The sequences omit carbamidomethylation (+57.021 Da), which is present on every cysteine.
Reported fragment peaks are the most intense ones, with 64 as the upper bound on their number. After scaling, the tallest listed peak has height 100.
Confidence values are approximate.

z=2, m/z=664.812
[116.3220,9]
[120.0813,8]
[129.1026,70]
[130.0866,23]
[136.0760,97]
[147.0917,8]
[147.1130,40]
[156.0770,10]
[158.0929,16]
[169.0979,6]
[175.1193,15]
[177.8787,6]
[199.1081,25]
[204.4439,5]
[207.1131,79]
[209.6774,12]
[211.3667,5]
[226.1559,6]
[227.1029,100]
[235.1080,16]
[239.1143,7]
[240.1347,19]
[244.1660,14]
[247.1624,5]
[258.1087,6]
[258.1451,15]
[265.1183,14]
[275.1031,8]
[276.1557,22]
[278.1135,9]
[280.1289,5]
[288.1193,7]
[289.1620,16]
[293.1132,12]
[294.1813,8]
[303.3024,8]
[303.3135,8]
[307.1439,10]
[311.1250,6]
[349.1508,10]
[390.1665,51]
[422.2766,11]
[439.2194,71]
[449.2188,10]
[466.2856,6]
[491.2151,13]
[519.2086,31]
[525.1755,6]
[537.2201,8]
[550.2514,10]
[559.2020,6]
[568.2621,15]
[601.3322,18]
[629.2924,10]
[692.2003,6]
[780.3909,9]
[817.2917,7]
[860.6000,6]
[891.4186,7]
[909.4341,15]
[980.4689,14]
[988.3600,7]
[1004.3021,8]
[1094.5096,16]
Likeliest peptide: AYNAEDNEKFK, very strong, 99%
Chemical formula: C58H85N15O21
Monoisotopic mass: 1327.6044 Da
Explained intensity: 38%
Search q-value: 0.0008
Taxon: Mus musculus
Order taken from the database: D6-E8
Peak identities: 136.0760 imm(Y), 207.1131 a2, 129.1026 y1-18, 147.1130 y1, 130.0866 y1-17, 235.1080 b2, 1094.5096 y9, 909.4341 y7, 980.4689 y8, 422.2766 y3, 629.2924 y10^2+, 349.1508 b3, 780.3909 y6, 294.1813 y2, 120.0813 imm(F), 891.4186 y7-18

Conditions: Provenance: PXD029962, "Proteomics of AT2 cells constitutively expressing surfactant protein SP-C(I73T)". The sample was prepared from Mus musculus. The sample: strain: C57BL/6J; material: isolated lung alveolar type 2 cells; genotype: Sftpc I73T knock-in with Emc3 deletion in AT2 cells (I73T/CreERT;Emc3 flox/flox). Digestion: trypsin. The spectra come from Q Exactive HF, and fragmentation was by HCD.